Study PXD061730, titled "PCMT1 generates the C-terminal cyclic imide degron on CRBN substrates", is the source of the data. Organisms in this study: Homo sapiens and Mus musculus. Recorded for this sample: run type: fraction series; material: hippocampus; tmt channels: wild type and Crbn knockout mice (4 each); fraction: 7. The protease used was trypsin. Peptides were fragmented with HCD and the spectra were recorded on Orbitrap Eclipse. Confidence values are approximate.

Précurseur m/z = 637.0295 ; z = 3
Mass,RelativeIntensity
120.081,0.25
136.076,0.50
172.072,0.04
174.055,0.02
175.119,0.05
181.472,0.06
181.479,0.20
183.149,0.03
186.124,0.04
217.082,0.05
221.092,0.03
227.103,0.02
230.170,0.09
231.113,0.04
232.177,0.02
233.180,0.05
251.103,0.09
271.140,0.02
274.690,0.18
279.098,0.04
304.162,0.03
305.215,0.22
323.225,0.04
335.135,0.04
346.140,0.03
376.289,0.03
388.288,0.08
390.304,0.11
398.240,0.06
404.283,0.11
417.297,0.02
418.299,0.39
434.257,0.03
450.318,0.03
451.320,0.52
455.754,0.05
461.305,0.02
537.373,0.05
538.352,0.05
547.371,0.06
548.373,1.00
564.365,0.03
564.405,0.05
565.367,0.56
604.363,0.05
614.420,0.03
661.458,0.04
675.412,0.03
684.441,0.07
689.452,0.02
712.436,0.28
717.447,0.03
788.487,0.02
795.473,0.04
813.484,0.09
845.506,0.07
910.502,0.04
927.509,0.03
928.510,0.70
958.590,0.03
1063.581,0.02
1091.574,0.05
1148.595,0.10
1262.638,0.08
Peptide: [+304.2071]-LFFTDYGNVPK[+304.2071]
How sure: 99%
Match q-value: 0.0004 | Order not fixed by the main ion series: none
Fragment matches:
| m/z | ion |
|---|---|
| 548.373 | y(2) |
| 928.510 | b(5) |
| 565.367 | b(2) |
| 451.320 | y(1) |
| 136.076 | imm Y |
| 418.299 | b(1) |
| 712.436 | b(3) |
| 120.081 | imm F |
| 305.215 | cleaved tag |
| 274.690 | y(2)²⁺ |
| 390.304 | a(1) |
| 1148.595 | b(7) |
| 813.484 | b(4) |
| 251.103 | internal DY-CO |
| 1262.638 | b(8) |
| 684.441 | a(3) |
| 537.373 | a(2) |
| 1091.574 | b(6) |
| 217.082 | internal TD |
| 795.473 | b(4)-H2O |
| 335.135 | internal YGN |
| 910.502 | b(5)-H2O |
| 279.098 | internal DY |
| 172.072 | internal GN |
| 221.092 | internal YG |
| 1063.581 | a(6) |
| 271.140 | internal GNV |